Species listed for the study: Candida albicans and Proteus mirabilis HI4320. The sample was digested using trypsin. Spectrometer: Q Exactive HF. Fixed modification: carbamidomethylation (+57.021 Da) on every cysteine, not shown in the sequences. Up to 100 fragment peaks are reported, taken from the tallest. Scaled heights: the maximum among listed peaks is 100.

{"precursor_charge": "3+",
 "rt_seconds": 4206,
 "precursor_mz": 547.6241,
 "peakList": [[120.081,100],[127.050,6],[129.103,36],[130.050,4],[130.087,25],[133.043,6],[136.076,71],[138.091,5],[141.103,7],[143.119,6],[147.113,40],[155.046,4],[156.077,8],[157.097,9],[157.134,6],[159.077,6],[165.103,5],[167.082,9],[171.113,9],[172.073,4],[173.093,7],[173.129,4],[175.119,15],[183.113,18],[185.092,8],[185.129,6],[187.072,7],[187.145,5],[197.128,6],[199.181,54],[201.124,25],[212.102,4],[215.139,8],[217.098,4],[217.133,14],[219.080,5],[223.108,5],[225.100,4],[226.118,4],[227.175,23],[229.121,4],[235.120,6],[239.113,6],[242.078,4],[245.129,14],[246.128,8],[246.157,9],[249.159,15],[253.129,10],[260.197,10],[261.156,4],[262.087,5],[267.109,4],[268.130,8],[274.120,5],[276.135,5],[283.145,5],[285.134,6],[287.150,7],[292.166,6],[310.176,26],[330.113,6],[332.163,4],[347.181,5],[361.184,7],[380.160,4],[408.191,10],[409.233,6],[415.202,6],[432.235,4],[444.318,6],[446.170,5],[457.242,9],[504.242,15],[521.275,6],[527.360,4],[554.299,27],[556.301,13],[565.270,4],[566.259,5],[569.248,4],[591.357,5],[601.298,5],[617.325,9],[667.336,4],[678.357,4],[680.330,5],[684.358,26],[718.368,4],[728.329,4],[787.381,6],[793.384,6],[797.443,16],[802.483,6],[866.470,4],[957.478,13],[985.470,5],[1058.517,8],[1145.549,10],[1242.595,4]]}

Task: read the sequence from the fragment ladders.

Precursor record: m/z 547.6241 | charge 3+ | neutral mass 1639.850 Da.

y ladder (C-terminus first), start = water + proton (19.018):
y1 156.077: +137.059 = H
y2 253.129: +97.052 = P
y3 409.233: +156.104 = R
y4 556.301: +147.068 = F
y5 684.358: +128.057 = Q
y6 797.443: +113.085 = L/I
y7 957.478: +160.035 = C(+57.02)
y8 1058.517: +101.039 = T
y9 1145.549: +87.032 = S
y10 1242.595: +97.046 = P
Last y -> MH+ (whole peptide): 398.26 = an open gap

These singly charged ions give only part of the sequence: <gap 398.26>PSTCLQFRPH. Leu and Ile weigh the same, so both are written L.

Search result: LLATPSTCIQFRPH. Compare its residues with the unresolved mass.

LLAT accounts for the 398.26 gap (calc. 398.253).
The peptide's calculated mass is 1639.850 Da.

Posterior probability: 99%
Marked peaks:
120.081 F immonium
133.043 C(cam) immonium
156.077 y(1)
199.181 a(2)
227.175 b(2)
235.120 y(2)-H2O
253.129 y(2)
409.233 y(3)
432.235 int QFR
446.170 int PSTC
556.301 y(4)
667.336 y(5)-NH3
684.358 y(5)
797.443 y(6)
957.478 y(7)
1058.517 y(8)
1145.549 y(9)
1242.595 y(10)